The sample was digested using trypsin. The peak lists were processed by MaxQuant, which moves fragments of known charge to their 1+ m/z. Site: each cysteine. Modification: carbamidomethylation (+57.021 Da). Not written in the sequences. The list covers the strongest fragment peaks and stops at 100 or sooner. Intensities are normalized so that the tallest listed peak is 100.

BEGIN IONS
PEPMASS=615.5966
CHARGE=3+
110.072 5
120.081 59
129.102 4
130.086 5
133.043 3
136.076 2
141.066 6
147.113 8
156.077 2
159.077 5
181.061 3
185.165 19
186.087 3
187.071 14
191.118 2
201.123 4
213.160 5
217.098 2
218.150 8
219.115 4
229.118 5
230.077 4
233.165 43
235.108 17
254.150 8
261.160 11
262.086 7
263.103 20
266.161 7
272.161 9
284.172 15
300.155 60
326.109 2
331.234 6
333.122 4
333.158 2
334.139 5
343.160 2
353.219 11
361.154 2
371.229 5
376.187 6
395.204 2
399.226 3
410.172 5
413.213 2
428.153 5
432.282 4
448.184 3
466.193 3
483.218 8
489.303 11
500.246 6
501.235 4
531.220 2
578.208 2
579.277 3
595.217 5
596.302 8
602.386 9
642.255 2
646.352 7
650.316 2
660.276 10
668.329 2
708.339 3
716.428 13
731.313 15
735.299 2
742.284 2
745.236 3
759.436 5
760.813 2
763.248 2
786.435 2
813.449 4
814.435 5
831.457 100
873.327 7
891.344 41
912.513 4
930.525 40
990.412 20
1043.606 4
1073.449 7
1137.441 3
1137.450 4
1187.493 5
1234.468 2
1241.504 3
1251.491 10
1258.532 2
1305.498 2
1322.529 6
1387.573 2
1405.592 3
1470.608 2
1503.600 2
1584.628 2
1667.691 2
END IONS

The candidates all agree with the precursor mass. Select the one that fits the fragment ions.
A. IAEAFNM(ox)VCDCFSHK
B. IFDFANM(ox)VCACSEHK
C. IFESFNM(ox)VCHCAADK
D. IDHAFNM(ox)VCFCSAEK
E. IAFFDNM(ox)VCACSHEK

B, that is, IFDFANM(ox)VCACSEHK.

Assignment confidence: 99%
What each peak is:
110.072: imm H
120.081: imm F
129.102: y(1)-H2O
130.086: y(1)-NH3
133.043: imm C(cam)
147.113: y(1)
233.165: a(2)
261.160: b(2)
266.161: y(2)-H2O
284.172: y(2)
333.122: internal ANM(ox)
333.158: internal FAN
334.139: internal DFA
361.154: internal NM(ox)V
376.187: b(3)
395.204: y(3)-H2O
410.172: internal FDF
413.213: y(3)
448.184: internal DFAN
483.218: y(4)-NH3
500.246: y(4)
660.276: y(5)
708.339: b(6)
731.313: y(6)
735.299: y(12)++
873.327: y(7)-H2O
891.344: y(7)
990.412: y(8)
1073.449: y(9)-CH4SO
1137.450: y(9)
1187.493: y(10)-CH4SO
1234.468: y(10)-NH3
1251.491: y(10)
1258.532: y(11)-CH4SO
1305.498: y(11)-NH3
1322.529: y(11)
1405.592: y(12)-CH4SO
1584.628: y(13)
1667.691: y(14)-CH4SO